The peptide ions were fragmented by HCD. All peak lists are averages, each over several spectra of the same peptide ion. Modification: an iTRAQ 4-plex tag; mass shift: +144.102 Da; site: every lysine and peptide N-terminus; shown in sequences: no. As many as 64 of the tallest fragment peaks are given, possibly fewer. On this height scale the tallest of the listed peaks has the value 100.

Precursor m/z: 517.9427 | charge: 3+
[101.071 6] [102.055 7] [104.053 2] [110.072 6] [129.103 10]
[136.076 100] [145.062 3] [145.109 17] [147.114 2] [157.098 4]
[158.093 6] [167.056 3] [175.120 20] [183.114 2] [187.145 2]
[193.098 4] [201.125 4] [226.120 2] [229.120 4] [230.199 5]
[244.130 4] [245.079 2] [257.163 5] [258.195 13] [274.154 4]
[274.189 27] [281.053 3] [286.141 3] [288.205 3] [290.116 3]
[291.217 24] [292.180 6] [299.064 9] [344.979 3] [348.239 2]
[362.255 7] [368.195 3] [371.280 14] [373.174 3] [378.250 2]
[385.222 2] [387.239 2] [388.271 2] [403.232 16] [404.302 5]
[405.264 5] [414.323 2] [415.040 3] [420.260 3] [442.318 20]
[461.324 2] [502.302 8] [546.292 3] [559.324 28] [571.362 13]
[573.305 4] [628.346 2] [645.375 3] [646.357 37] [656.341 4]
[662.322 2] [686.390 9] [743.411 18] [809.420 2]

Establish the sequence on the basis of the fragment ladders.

The 3+ precursor ion, m/z 517.9427, has neutral mass 1550.806 Da.

Reading the y ions from the C-terminus, with water plus a proton (19.018) as the start:
y1 175.120: +156.102 = R
y2 274.189: +99.069 = V
y3 403.232: +129.043 = E
y4 502.302: +99.070 = V
y5 559.324: +57.022 = G
y6 646.357: +87.033 = S
y7 809.420: +163.063 = Y
Subtract the last y ion from the whole peptide (MH+): 742.39 = an unread stretch

Start at 1.007 (a proton) and follow the b series from the N-terminus:
b1 258.195: +257.188 = L/I with the terminal +144.10
b2 371.280: +113.085 = L/I
b3 442.318: +71.038 = A
b4 571.362: +129.044 = E
b5 686.390: +115.028 = D
b6 743.411: +57.021 = G

The peptide matched here is ILAEDGYSGVEVR; its mass is calculated as 1550.806 Da. The ladders do not distinguish L from I.

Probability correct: 0.99
Marked peaks: 102.055 E immonium, 129.103 int GV-CO, 136.076 Y immonium, 145.062 int SG, 145.109 intact tag, 157.098 int GV, 158.093 y1-NH3, 175.120 y1, 201.125 int VE-CO, 226.120 int SGV-H2O, 229.120 int VE, 230.199 a1, 244.130 int SGV, 245.079 int ED, 257.163 y2-NH3, 258.195 b1, 274.189 y2, 286.141 int GVE, 371.280 b2, 373.174 int SGVE, 385.222 y3-H2O, 403.232 y3, 414.323 a3, 442.318 b3, 502.302 y4, 559.324 y5, 571.362 b4, 628.346 y6-H2O, 646.357 y6, 686.390 b5, 743.411 b6, 809.420 y7